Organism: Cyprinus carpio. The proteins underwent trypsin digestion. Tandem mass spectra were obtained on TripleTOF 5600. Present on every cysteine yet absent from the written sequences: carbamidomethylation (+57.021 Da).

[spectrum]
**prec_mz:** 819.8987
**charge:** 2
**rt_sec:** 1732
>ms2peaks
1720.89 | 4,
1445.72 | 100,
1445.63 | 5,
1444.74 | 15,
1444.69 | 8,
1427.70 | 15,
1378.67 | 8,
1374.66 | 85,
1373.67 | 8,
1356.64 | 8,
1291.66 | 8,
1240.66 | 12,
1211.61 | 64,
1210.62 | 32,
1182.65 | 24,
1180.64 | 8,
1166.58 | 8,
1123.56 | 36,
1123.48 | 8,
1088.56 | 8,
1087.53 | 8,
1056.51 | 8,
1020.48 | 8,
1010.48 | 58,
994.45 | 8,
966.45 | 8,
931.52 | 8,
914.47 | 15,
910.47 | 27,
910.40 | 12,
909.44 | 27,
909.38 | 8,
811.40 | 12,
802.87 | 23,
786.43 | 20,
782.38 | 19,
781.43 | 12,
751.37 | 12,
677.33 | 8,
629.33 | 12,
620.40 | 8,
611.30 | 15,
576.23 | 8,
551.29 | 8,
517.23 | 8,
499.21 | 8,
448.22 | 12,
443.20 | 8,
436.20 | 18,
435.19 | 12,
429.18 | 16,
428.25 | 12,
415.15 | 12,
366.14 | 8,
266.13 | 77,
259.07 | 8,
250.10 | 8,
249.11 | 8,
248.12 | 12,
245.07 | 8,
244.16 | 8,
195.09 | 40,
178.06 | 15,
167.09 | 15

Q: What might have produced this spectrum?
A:
#1 GHAYSLTGATEVNYR (0.99)

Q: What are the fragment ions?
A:
| m/z | ion |
|---|---|
| 167.09 | a2+ |
| 195.09 | b2+ |
| 248.12 | b3-H2O+ |
| 266.13 | b3+ |
| 435.19 | y3-NH3+ |
| 551.29 | y4+ |
| 611.30 | b6-H2O+ |
| 782.38 | y14-H2O++ |
| 909.44 | y8+ |
| 1010.48 | y9+ |
| 1123.56 | y10+ |
| 1210.62 | y11+ |
| 1356.64 | y12-NH3+ |
| 1373.67 | y12+ |
| 1444.69 | y13+ |

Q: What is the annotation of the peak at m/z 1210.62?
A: The m/z 1210.62 peak is y11+, meaning the last 11 residues (SLTGATEVNYR), charge 1+.

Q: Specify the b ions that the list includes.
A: b2 and b3.